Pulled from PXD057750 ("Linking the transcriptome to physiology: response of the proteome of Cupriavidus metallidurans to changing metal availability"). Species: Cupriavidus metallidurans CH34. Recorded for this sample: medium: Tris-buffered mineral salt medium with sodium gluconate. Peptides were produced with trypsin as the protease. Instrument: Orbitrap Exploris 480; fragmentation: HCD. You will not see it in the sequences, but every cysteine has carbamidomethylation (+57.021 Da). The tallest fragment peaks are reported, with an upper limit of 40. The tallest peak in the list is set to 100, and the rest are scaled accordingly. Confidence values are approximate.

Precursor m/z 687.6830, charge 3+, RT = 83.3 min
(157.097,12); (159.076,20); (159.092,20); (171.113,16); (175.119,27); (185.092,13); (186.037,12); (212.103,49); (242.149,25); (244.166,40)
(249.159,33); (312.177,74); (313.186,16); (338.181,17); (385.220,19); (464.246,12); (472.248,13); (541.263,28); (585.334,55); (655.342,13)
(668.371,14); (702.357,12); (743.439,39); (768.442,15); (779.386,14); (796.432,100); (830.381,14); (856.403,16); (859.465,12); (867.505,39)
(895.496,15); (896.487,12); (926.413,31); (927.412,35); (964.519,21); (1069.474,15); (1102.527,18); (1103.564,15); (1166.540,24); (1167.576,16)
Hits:
  RIDSLPNVPTM[+15.9949]DELGYPK (prob. 90%)
Modifications: oxidation on M11
Elemental formula: C90H145N23O30S
Calculated mass: 2060.0248 Da
Precursor error: +1.1 ppm
Bond coverage: 8 of 17
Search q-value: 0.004
Protein: Extra-cytoplasmic Solute Receptor (bug, Q1LSG4)
Residues: 268-285
Precursor neutral mass: 2060.027 Da
Residues whose order the peaks leave open: R1-D3, P6-N7, T10-L14, G15-Y16, P17-K18
Fragment ions:
y2	244.166
b3	385.220
y4	464.246
b4	472.248
b5	585.334
b7	796.432
a8	867.505
b8	895.496
y9	1069.474
y10	1166.540